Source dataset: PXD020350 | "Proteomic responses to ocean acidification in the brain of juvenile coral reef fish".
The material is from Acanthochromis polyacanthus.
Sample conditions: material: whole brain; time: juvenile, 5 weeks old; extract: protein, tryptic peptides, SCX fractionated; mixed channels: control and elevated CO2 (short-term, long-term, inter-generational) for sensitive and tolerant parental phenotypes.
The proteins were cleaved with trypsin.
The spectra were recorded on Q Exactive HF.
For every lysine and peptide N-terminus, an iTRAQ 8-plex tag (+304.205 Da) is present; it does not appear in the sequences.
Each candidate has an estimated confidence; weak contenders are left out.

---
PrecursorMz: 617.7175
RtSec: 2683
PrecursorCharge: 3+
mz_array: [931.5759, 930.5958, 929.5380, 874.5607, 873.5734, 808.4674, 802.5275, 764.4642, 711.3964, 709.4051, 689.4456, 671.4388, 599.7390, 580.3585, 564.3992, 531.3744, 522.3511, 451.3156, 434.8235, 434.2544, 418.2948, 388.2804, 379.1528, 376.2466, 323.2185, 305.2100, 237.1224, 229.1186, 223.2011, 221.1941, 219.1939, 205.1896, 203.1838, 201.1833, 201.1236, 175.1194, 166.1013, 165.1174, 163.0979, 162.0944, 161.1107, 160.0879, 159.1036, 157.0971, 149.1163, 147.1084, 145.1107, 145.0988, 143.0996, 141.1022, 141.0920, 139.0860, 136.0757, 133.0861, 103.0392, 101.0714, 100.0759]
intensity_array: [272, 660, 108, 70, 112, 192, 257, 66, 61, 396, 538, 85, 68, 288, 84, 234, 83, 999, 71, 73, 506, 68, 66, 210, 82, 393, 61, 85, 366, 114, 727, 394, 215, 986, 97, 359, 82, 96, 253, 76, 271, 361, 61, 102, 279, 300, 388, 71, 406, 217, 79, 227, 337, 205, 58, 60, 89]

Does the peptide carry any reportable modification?
No, none to report.

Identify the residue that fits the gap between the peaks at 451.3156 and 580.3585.
The spacing comes out at 129.0429. That corresponds to glutamate (E), residue mass 129.0426.

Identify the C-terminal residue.
Lysine, symbol K.

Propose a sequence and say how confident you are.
{"LLSALAGLVEEK": "99%"}

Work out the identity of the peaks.
  305.21 cleaved tag
  418.29 b1
  451.32 y1
  531.37 b2
  580.36 y2
  671.44 b4-H2O
  689.45 b4
  709.41 y3
  802.53 b5
  808.47 y4
  873.57 b6
  930.60 b7

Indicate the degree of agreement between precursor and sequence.
The expected m/z is 617.7186, making the error -1.7 ppm.